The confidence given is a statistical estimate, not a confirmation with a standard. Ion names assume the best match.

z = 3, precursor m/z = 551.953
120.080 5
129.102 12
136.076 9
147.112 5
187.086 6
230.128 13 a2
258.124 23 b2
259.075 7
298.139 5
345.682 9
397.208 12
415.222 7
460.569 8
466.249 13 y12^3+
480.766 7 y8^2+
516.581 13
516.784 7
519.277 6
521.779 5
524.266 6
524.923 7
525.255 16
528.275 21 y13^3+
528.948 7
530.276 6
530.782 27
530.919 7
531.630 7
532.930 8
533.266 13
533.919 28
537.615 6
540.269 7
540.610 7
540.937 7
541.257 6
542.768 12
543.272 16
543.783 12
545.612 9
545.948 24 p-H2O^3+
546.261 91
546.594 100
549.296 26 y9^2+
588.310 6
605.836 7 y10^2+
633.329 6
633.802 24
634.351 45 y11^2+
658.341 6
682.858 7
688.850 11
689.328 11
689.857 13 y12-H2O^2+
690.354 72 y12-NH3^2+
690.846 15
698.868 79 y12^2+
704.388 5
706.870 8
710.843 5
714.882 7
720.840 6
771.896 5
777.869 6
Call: AWEGLHENSVRLSR
Conf.: 0.90
Elemental formula: C71H112N24O22 | Monoisotopic mass: 1652.8383 Da | Share of listed intensity explained: 35% | Cleavages seen: 6 of 13 | Precursor neutral mass: 1652.837 Da | Residues whose order the peaks leave open: E7-R14

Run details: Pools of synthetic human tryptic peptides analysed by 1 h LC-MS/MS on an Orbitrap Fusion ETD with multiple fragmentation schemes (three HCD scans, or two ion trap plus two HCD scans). Sample details: run type: standard. Peptide fragmentation: HCD. Material: synthetic peptides.